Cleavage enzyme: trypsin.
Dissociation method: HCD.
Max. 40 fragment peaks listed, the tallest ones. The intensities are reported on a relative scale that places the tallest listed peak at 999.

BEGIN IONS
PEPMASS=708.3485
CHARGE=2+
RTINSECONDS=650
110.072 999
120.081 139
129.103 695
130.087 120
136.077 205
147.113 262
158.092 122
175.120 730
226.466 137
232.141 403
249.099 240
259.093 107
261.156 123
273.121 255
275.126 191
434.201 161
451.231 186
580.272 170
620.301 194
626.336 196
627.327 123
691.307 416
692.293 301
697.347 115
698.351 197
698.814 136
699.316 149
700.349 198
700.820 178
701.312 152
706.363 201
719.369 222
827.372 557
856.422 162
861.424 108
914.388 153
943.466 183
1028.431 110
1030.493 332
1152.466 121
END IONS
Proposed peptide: SGQISSHVASESAR
Posterior probability: 99%
Alternative assignments: none
Formula: C56H94N20O23
Error: +1.7 ppm
Bonds covered: 7 of 13
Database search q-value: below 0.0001
Residues whose order the peaks leave open: S1-Q3, A9-A13
Annotated peaks: 110.072 imm. H, 158.092 y1-NH3+, 175.120 y1+, 273.121 b3+, 620.301 y6+, 719.369 y7+, 856.422 y8+, 943.466 y9+, 1030.493 y10+